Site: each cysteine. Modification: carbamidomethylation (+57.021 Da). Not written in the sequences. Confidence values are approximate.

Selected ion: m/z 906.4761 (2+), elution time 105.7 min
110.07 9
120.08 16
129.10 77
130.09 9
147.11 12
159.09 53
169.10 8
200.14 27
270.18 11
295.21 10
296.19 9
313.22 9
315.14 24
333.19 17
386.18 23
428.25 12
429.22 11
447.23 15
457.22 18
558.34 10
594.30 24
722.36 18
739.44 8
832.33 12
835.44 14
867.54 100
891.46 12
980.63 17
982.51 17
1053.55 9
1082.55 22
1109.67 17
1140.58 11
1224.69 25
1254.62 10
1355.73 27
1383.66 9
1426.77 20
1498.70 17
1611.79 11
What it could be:
#1 AGWAAMDEIPVLRPSAK 0.99
PTMs: none; Chemical formula: C81H130N22O23S; Matched intensity: 63%; Bonds covered: 9 of 16; Observed mass: 1810.938 Da; Order taken from the database: A1-W3, P10-L12, R13-A16
Assigned peaks: 129.10 y1-18 | 130.09 y1-17 | 147.11 y1 | 159.09 imm(W) | 200.14 y2-18 | 315.14 b3 | 386.18 b4 | 429.22 a5 | 457.22 b5 | 558.34 y5 | 832.33 b8 | 867.54 y8 | 980.63 y9 | 1109.67 y10 | 1224.69 y11 | 1254.62 b12 | 1355.73 y12 | 1426.77 y13

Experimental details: Sample: Homo sapiens. Peptides were generated by digestion with trypsin. Note that fragmentation was by HCD.